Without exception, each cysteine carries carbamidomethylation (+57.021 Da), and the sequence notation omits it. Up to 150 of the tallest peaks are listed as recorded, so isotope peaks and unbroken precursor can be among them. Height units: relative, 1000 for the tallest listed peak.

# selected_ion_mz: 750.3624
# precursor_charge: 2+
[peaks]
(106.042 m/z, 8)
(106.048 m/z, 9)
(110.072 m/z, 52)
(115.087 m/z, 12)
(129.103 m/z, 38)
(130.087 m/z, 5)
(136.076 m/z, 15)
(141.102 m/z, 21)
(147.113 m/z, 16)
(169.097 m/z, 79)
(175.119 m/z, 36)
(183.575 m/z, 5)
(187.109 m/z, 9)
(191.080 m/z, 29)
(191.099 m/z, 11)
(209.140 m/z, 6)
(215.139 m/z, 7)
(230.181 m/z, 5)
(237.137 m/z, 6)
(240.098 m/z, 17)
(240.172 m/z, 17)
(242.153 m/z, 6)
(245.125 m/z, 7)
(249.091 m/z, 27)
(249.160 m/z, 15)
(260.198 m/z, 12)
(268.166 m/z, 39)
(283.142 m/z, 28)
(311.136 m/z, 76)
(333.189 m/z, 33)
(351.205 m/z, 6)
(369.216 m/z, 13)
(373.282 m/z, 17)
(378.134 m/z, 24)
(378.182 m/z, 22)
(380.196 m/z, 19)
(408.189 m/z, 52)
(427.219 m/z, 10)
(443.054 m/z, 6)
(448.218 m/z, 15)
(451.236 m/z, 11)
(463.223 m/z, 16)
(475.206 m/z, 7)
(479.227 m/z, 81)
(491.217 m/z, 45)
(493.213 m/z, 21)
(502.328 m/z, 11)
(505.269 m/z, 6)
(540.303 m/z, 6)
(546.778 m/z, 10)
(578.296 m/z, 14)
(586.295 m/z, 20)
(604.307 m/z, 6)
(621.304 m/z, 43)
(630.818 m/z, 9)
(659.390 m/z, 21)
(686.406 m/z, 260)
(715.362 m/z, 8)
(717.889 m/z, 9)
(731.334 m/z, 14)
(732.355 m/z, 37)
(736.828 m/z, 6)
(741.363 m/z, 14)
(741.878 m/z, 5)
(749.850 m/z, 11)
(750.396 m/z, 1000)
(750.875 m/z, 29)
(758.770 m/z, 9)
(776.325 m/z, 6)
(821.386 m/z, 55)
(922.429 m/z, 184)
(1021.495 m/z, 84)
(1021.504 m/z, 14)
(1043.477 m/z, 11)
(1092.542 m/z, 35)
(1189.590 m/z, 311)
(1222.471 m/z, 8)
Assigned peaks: 147.11 y1 +K, 378.18 y3 +CA, 493.21 y4 +D, 621.30 y5 +K, 821.39 y7 +AE, 922.43 y8 +T, 1021.50 y9 +V, 1092.54 y10 +A, 546.78 y10²⁺, 1189.59 y11 +P, 630.82 y12²⁺ +A, 240.10 b3 +(pyro)-QGA, 311.14 b4 +A, 408.19 b5 +P, 479.23 b6 +A, 578.30 b7 +V, 129.10 y1-H2O, 130.09 y1-NH3, 586.30 y11-H2O²⁺, 283.14 a4, 380.20 a5, 741.36 p-H2O²⁺, 141.10 int. AP-CO, 169.10 int. AP, 268.17 int. PAV, 369.22 int. PAVT
Sequences that fit: {"(pyro)-QGAAPAVTAEKDCAK": "99%"}
PTMs: cyclisation to pyroglutamate on the N-terminus
Precursor error: +1.1 ppm
Share of listed intensity explained: 40%
Bond coverage: 10 of 14
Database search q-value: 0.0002
Source protein: TQXA domain-containing protein (SRIMR7_26685, A0ABY3Z6I0)
Position in protein: 316-330
Species: Streptomyces rimosus
Neutral mass: 1498.710 Da
Order not shown by the fragments: Q1-A3, A9-E10, C13-A14

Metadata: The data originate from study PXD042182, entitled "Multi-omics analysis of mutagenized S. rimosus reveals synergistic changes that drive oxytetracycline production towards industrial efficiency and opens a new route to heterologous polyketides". Sample: Streptomyces rimosus subsp. rimosus. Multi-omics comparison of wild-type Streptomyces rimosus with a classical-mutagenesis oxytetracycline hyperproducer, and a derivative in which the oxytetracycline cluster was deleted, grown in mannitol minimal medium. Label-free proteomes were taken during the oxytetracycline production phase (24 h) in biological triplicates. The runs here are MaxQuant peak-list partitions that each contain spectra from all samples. Conditions of this sample: material: cells. For digestion, trypsin was used. The instrument used was Q Exactive HF. Fragments with a clear isotope pattern were recalculated as singly charged ions.